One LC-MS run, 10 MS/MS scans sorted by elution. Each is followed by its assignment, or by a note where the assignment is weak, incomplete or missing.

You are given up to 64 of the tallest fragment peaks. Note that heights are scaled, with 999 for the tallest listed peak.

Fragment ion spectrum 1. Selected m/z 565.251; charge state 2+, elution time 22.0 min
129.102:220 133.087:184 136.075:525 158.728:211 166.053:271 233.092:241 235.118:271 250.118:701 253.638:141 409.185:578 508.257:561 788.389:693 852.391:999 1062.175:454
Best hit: no confident match

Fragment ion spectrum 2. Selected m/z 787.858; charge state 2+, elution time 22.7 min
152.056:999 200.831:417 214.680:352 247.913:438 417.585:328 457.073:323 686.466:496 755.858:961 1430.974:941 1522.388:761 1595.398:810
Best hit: not identified

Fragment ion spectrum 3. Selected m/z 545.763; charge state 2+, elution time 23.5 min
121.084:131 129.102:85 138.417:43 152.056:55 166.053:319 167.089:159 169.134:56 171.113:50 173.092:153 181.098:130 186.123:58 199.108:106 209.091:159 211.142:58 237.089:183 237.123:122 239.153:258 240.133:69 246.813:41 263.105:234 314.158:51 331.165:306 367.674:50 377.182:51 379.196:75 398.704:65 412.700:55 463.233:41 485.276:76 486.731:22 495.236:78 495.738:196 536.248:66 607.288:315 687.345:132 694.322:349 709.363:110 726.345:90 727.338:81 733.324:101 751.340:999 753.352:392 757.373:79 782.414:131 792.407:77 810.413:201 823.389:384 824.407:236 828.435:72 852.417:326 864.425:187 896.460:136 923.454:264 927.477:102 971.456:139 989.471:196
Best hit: EPLGSSRTPM(ox)
Probability: 0.99
Could also be: none
Chemical formula: C44H75N13O17S | Protein: Serine/arginine repetitive matrix protein 2 (SRRM2, Q9UQ35)
Peaks accounted for: 751.34 (y7) | 694.32 (y6) | 166.05 (y1) | 607.29 (y5) | 263.11 (y2) | 810.41 (b8-H2O) | 864.43 (y8) | 209.09 (b2-H2O) | 687.35 (y7-CH4SO) | 709.36 (b7-H2O) | 199.11 (a2) | 733.32 (y7-H2O) | 379.20 (b4-H2O)

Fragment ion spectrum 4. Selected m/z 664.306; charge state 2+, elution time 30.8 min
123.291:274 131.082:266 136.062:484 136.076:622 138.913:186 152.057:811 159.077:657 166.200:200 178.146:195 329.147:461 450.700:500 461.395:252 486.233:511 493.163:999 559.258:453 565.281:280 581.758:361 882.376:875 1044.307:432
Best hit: not identified

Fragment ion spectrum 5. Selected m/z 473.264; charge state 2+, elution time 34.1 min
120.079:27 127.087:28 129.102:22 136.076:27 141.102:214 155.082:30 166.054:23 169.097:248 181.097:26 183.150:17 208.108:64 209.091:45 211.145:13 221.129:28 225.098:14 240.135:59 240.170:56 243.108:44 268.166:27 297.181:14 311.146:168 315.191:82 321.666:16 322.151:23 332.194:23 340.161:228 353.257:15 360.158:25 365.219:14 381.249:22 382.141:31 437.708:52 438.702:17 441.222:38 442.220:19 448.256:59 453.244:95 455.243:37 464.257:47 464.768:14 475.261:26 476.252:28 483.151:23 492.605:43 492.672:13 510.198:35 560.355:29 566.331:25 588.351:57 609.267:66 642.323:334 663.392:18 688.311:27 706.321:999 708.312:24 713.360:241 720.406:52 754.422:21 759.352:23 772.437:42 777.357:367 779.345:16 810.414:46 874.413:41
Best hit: QPGPILPSH
Probability: 0.99
Could also be: none
Chemical formula: C43H68N12O12 | Protein: Probable helicase with zinc finger domain (HELZ, P42694)
Peaks accounted for: 340.16 (y3) | 453.24 (y4) | 208.11 (b2-H2O) | 588.35 (b6-H2O) | 720.41 (y7) | 464.26 (parent-H2O^2) | 209.09 (b2-NH3) | 243.11 (y2) | 772.44 (b8-H2O) | 476.25 (b5-NH3) | 475.26 (b5-H2O) | 566.33 (y5) | 322.15 (y3-H2O) | 332.19 (y6^2) | 225.10 (y2-H2O)

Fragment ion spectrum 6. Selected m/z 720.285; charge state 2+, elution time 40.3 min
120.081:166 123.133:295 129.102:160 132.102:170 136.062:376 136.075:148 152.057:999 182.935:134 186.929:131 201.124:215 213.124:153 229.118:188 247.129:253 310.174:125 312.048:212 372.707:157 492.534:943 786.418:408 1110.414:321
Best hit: no confident match

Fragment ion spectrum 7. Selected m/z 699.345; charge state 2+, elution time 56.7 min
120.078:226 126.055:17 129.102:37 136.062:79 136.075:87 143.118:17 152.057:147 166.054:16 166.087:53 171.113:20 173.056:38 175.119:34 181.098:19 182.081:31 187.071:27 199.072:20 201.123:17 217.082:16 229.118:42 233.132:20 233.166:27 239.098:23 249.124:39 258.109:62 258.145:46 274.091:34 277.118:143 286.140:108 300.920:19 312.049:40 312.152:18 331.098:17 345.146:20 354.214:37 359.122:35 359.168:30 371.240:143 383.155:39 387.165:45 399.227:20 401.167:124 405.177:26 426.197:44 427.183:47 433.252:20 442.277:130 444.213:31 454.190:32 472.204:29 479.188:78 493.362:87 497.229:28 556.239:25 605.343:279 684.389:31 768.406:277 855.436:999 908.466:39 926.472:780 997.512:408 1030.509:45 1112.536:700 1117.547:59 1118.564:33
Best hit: no confident match

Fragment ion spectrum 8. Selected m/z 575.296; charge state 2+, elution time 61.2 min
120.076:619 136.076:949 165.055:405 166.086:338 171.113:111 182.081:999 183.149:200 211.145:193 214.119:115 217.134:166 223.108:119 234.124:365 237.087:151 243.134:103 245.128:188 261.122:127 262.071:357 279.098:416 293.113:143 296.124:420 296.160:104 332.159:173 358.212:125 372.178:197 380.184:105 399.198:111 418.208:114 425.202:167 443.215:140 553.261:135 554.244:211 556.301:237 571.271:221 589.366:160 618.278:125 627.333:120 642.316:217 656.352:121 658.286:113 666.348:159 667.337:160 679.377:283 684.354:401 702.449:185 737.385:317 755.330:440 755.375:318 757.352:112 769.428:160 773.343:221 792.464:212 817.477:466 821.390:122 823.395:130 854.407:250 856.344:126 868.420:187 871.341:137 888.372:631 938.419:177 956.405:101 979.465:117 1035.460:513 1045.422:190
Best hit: no confident match

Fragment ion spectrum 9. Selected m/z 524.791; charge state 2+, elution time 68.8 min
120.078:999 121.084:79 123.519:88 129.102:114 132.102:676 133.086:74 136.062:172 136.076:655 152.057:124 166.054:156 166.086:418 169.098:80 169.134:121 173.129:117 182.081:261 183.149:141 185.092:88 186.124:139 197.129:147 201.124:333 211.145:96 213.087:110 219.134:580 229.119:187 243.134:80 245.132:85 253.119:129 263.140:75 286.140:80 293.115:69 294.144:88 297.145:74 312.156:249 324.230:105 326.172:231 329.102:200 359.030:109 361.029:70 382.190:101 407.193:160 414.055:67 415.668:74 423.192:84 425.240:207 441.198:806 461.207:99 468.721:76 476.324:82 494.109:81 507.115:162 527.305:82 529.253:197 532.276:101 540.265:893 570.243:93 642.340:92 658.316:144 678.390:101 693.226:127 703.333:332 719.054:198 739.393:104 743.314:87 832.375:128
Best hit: unassigned
Some peaks fit a peptide that may have been co-isolated: DPVEVYESL/2 at m/z 525.76, with 132.10 (y1) | 213.09 (b2) | 219.13 (y2) | 312.16 (b3) | 441.20 (b4) | 540.27 (b5) | 703.33 (b6) | 832.38 (b7)

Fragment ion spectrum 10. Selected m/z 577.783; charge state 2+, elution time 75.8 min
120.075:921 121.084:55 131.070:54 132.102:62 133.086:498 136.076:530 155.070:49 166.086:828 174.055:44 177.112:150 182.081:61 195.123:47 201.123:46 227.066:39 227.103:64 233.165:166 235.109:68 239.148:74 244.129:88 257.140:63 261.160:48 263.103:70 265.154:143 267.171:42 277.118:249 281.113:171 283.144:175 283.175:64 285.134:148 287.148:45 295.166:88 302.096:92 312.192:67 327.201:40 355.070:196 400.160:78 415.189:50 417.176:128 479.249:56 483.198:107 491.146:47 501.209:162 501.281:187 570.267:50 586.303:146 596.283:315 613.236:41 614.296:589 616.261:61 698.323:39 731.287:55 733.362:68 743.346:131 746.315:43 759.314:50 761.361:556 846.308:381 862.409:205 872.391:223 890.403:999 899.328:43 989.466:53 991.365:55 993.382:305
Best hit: HFDTIFEVF
Probability: 0.98
Could also be: none
Chemical formula: C57H75N11O15 | Protein: Protein Lines homolog 1 (LINS1, Q8NG48)
Peaks accounted for: 890.40 (b7) | 166.09 (y1) | 614.30 (b5) | 761.36 (b6) | 596.28 (b5-H2O) | 277.12 (int(FE)) | 872.39 (b7-H2O) | 862.41 (a7) | 233.17 (int(IF-CO)) | 501.21 (b4) | 285.13 (b2) | 265.15 (y2) | 743.35 (b6-H2O) | 483.20 (b4-H2O) | 400.16 (b3) | 263.10 (int(FD)) | 235.11 (int(FD-CO)) | 733.36 (a6) | 257.14 (a2) | 989.47 (b8) | 261.16 (int(IF))

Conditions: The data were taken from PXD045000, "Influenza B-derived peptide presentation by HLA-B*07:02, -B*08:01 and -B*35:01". Taxonomy: Homo sapiens. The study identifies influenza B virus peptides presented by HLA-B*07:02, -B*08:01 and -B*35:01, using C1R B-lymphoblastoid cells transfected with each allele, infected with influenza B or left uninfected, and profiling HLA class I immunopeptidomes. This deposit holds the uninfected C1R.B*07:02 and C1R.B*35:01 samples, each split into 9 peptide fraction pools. The sample: strain: C1R.B*35:01; material: B-lymphoblastoid cells; genotype: transfected with HLA-B*35:01; treatment: uninfected; extract: HLA class I peptides immunopurified with W6/32 antibody; fraction: pool 1. Proteolytic digestion was not part of the sample preparation. Tandem mass spectra were obtained on Q Exactive.